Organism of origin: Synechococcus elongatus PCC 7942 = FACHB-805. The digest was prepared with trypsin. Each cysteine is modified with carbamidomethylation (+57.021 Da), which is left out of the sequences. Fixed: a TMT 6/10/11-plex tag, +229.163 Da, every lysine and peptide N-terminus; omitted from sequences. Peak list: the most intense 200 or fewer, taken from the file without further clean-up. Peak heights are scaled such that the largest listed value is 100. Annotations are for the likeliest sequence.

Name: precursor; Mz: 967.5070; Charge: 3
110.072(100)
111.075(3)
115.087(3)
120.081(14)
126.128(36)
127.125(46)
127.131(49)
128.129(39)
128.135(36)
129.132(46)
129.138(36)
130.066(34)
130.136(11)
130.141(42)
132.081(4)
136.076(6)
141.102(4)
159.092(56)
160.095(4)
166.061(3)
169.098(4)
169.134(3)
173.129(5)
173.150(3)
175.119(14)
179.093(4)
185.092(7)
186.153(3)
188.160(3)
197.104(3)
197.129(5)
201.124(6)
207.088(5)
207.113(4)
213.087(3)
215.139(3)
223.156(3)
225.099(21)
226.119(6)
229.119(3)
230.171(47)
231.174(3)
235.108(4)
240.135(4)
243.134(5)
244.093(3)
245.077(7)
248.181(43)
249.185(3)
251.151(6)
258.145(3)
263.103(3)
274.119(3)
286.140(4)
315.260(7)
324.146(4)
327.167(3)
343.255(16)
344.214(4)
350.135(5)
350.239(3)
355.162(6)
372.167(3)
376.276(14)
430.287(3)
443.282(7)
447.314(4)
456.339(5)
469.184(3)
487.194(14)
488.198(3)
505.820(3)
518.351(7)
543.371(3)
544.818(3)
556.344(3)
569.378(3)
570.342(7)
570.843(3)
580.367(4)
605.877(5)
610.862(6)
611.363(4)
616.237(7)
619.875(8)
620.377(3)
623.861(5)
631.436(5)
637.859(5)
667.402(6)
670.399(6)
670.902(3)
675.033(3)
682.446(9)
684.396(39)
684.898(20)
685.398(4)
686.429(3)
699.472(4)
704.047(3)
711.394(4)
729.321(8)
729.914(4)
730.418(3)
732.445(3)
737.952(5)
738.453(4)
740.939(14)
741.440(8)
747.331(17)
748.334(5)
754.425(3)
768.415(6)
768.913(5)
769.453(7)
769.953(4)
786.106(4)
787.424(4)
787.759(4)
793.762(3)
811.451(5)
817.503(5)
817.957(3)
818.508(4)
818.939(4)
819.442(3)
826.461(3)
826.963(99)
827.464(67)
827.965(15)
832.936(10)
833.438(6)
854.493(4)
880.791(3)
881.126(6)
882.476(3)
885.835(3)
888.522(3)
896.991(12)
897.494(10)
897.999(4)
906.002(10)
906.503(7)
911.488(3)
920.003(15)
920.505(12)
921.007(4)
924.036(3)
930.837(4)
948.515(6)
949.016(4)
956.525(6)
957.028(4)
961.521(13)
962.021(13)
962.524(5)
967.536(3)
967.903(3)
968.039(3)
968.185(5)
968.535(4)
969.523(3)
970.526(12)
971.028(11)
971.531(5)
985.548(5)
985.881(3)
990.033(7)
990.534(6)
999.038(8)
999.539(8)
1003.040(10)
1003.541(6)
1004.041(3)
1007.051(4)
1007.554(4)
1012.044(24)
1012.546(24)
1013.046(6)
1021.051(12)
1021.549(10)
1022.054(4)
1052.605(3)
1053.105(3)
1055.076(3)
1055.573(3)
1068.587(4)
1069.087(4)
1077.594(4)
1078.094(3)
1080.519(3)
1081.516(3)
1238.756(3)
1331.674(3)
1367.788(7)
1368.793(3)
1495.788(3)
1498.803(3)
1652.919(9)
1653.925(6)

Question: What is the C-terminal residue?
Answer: Leucine or isoleucine, i.e. L/I.

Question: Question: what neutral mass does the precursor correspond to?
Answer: Subtract 1.00728 from the m/z and multiply the result by 3: 2899.499 Da.

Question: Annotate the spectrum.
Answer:
- 110.07: Imm-H
- 826.96: b14(2+)
- 827.46: b14(2+) iso1
- 159.09: Imm-W
- 127.13: reporter
- 230.17: tag ion
- 129.13: reporter
- 127.13: reporter
- 130.14: reporter
- 684.40: b11(2+)
- 128.13: reporter
- 126.13: reporter
- 128.14: reporter
- 129.14: reporter
- 1012.55: b17-H2O(2+) iso1
- 1012.04: b17-H2O(2+)
- 225.10: internal HS
- 684.90: b11(2+) iso1
- 747.33: y6
- 343.26: b1
- 920.00: b15(2+)
- 827.97: b14(2+) iso2
- 487.19: internal HSFD
- 740.94: b12(2+)
- 120.08: Imm-F
- 962.02: b16-H2O(2+) iso1
- 961.52: b16-H2O(2+)
- 970.53: b16(2+)
- 1021.05: b17(2+)
- 920.51: b15(2+) iso1
- 971.03: b16(2+) iso1
- 130.14: reporter
- 1021.55: b17(2+) iso1
- 1652.92: b14
- 682.45: b4-NH3
- 741.44: b12(2+) iso1
- 729.32: y6-H2O
- 619.88: b10(2+)
- 570.34: b9(2+)
- 245.08: internal DE
- 315.26: a1
- 769.45: b13(2+)
- 1367.79: b11
- 1653.93: b14 iso1
- 1013.05: b17-H2O(2+) iso2
- 251.15: internal IH
- 201.12: internal SL
- 350.14: internal SFD
- 971.53: b16(2+) iso2
- 197.13: internal TI-H2O
- 173.13: internal SL-CO
- 748.33: y6 iso1
- 207.09: internal HS-H2O
- 962.52: b16-H2O(2+) iso2
- 243.13: y2-H2O
- 769.95: b13(2+) iso1
- 286.14: internal IGD
- 1069.09: b18-H2O(2+) iso1
- 1077.59: b18(2+)
- 235.11: internal SF
- 1068.59: b18-H2O(2+)
- 699.47: b4
- 160.10: Imm-W iso1
- 207.11: internal SF-CO
- 1022.05: b17(2+) iso2
- 921.01: b15(2+) iso2
- 685.40: b11(2+) iso2
- 197.10: internal HS-CO
- 430.29: b2
- 1368.79: b11 iso1
- 620.38: b10(2+) iso1
- 1078.09: b18(2+) iso1
- 372.17: internal HSF
- 111.08: Imm-H iso1
- 911.49: b15-NH3(2+)
- 817.96: b14-H2O(2+)
- 488.20: internal HSFD iso1
- 543.37: b3
- 229.12: internal VE
- 223.16: internal IH-CO
- 231.17: tag ion iso1
- 350.24: b4(2+)
- 570.84: b9(2+) iso1
- 263.10: internal FD
- 215.14: internal TI

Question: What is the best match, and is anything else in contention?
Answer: LSLRPGNATVEIGDWTTIHSFDEL
Certainty: 99%

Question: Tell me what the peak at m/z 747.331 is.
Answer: The peak at m/z 747.331 is assigned to y6, which represents the last 6 residues (HSFDEL), charge 1+.

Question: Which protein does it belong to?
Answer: Enolase-phosphatase E1 (mtnC, Q31LP5), residues 215 to 238.

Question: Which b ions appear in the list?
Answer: b1, b2, b3, b4, b9, b10, b11, b12, b13, b14, b15, b16, b17 and b18.

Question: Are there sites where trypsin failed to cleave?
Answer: None were missed.